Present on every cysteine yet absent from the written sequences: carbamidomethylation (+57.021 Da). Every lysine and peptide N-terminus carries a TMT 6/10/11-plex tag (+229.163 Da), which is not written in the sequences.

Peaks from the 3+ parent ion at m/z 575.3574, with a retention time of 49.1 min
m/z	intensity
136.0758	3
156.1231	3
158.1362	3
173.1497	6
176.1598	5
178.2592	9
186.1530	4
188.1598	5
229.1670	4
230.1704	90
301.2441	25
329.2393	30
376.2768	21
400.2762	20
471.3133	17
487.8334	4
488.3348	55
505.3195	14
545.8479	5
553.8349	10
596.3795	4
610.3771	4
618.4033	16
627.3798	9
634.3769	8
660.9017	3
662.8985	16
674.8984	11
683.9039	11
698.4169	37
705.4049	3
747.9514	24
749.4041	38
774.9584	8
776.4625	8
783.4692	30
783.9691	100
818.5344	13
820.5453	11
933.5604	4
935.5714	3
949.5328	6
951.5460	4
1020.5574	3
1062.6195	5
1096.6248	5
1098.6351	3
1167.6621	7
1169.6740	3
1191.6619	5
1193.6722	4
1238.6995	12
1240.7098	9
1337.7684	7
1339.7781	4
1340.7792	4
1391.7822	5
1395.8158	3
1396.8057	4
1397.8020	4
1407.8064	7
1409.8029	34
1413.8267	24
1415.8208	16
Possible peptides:
- VAAYDKLEK (99%)
Modified residues: only the fixed ones
Theoretical neutral mass: 1723.0489 Da
Matched intensity: 49%
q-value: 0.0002
Ion assignments:
136.0758	3	immonium Y
156.1231	3	?
158.1362	3	?
173.1497	6	?
176.1598	5	?
178.2592	9	?
186.1530	4	?
188.1598	5	?
229.1670	4	?
230.1704	90	tag ion
301.2441	25	a1
329.2393	30	b1
376.2768	21	y1
400.2762	20	b2
471.3133	17	b3
487.8334	4	?
488.3348	55	y4++
505.3195	14	y2
545.8479	5	y5++
553.8349	10	b6++
596.3795	4	?
610.3771	4	b7++
618.4033	16	y3
627.3798	9	y6++
634.3769	8	b4
660.9017	3	?
662.8985	16	y7++
674.8984	11	b8++
683.9039	11	?
698.4169	37	y8++
705.4049	3	?
747.9514	24	?
749.4041	38	b5
774.9584	8	?
776.4625	8	?
783.4692	30	?
783.9691	100	?
818.5344	13	?
820.5453	11	?
933.5604	4	?
935.5714	3	?
949.5328	6	?
951.5460	4	?
1020.5574	3	?
1062.6195	5	?
1096.6248	5	?
1098.6351	3	?
1167.6621	7	?
1169.6740	3	?
1191.6619	5	?
1193.6722	4	?
1238.6995	12	?
1240.7098	9	?
1337.7684	7	?
1339.7781	4	?
1340.7792	4	?
1391.7822	5	?
1395.8158	3	y8
1396.8057	4	?
1397.8020	4	?
1407.8064	7	?
1409.8029	34	?
1413.8267	24	?
1415.8208	16	?

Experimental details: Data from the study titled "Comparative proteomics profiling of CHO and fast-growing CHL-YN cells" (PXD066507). The sample was taken from Cricetulus griseus. Conditions of this sample: tmt channels: CHO-K1-IgG cells, CHL-YN-IgG cells, lung tissue (triplicates); fraction: 12. Cleaved with trypsin. These are HCD spectra acquired on Orbitrap Fusion Lumos.